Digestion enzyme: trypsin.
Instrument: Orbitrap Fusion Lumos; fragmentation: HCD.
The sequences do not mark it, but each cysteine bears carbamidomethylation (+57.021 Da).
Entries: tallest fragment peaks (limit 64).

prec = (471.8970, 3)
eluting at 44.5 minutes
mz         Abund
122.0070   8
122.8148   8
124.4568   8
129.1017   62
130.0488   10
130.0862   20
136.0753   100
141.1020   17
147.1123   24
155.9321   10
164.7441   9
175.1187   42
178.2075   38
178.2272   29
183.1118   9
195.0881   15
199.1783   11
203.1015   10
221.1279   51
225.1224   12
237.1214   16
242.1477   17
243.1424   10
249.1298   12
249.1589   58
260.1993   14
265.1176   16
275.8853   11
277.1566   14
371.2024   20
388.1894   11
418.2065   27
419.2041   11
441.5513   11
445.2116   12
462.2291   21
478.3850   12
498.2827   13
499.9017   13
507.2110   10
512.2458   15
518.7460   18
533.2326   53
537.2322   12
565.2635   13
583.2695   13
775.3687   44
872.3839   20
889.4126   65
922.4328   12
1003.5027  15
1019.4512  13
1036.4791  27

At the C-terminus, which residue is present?
Arginine (R)

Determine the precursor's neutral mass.
The m/z less the proton mass (1.00728), all multiplied by 3, is 1412.669 Da.

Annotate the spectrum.
175.1187: y1, 418.2065: y3, 533.2326: y4, 775.3687: y5, 388.1894: y5²⁺, 889.4126: y6, 445.2116: y6²⁺, 1036.4791: y7, 518.7460: y7²⁺, 277.1566: b2, 872.3839: y6-NH3, 1019.4512: y7-NH3, 249.1589: a2, 265.1176: internal YT, 136.0753: Imm-Y

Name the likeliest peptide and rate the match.
  IYTFNK(gg)DQDR - high